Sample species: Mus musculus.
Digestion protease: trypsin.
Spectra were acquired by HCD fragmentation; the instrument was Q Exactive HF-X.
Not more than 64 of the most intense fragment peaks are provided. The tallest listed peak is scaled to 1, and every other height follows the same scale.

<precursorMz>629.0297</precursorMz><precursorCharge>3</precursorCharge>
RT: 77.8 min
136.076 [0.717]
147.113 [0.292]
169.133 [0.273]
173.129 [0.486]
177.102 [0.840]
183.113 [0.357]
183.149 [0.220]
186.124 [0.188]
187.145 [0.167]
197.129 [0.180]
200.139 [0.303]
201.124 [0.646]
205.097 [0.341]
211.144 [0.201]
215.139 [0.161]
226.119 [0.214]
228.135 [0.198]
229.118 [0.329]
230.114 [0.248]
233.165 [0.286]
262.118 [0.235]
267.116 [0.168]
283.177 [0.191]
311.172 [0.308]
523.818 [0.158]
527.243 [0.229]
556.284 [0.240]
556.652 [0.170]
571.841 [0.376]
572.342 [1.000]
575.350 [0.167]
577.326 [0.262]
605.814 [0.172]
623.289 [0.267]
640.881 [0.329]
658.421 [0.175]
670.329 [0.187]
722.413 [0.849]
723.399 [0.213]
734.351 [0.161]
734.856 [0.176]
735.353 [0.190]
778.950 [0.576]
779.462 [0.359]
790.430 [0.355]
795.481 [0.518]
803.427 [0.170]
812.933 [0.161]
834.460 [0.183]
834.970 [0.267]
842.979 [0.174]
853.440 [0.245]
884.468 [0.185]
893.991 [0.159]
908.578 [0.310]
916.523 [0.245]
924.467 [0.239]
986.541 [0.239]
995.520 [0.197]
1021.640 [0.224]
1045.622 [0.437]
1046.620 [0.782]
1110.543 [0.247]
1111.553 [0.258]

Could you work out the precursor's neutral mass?
1884.067 Da = 3 × (m/z − 1.00728).

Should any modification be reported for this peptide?
Modifications to report: none.

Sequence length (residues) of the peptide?
The peptide has 15 residues.

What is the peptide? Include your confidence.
{"VTQLYMQLLHEIIRK": "secure"}

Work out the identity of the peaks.
136.076 (immonium Y) | 147.113 (y1) | 173.129 (a2) | 183.113 (b2-H2O) | 200.139 (y3-NH3^2+) | 201.124 (b2) | 311.172 (b3-H2O) | 575.350 (y9^2+) | 605.814 (b10-NH3^2+) | 640.881 (y10^2+) | 658.421 (y5) | 670.329 (b11-NH3^2+) | 722.413 (y11^2+) | 778.950 (y12^2+) | 795.481 (y6) | 834.460 (y13-NH3^2+) | 842.979 (y13^2+) | 908.578 (y7) | 1021.640 (y8)

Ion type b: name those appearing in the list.
b2.